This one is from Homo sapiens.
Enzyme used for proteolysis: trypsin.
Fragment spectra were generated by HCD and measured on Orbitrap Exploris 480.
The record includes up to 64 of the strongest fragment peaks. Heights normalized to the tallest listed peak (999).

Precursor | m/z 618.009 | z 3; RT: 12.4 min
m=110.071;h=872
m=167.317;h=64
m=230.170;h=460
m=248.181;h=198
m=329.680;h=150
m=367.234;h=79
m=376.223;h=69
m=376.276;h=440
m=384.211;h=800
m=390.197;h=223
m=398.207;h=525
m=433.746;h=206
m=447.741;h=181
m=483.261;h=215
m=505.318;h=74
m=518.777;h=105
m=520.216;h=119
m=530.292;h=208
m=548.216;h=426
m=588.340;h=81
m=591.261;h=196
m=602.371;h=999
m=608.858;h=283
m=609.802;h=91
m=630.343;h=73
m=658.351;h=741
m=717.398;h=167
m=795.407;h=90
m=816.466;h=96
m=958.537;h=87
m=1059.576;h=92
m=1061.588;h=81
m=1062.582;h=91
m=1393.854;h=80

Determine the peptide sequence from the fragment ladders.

From precursor m/z 618.009 and charge 3+, the neutral mass comes to 1851.005 Da.

Reading from the C-terminal end, the y series starts at water plus a proton (19.018):
y1 376.276: +357.258 = K(+229.16)
y2 505.318: +129.042 = E
y3 602.371: +97.053 = P
y4 717.398: +115.027 = D
y5 816.466: +99.068 = V
y7 958.537: +142.071 = maybe A + A
From: last y ion; to: whole peptide (MH+); difference: 893.48 = residues left unassigned

Beginning at a proton (1.007), read the b ions from the N-terminus:
b1 367.234: +366.227 = H with the terminal +229.16
b2 530.292: +163.058 = Y
b3 658.351: +128.059 = Q
b4 795.407: +137.056 = H

Given the precursor mass, the b ion at 795.407 and the y ion at 958.537 break bonds that are 99.08 apart: V

Combined: [+229.1629]-HYQHV[gap 142.071]VDPEK[+229.1629]. These steps give only the mass of each gap.

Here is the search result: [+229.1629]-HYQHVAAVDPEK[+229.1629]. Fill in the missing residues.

AA accounts for the 142.071 gap (calc. 142.074).
Its calculated mass is 1851.004 Da, and the precursor gives 1851.005.

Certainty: near certain
Identified fragments:
| m/z | ion |
|---|---|
| 110.071 | H immonium |
| 230.170 | tag ion |
| 329.680 | b3++ |
| 367.234 | b1 |
| 376.276 | y1 |
| 398.207 | b4++ |
| 447.741 | b5++ |
| 483.261 | b6++ |
| 505.318 | y2 |
| 518.777 | b7++ |
| 530.292 | b2 |
| 602.371 | y3 |
| 658.351 | b3 |
| 717.398 | y4 |
| 795.407 | b4 |
| 816.466 | y5 |
| 958.537 | y7 |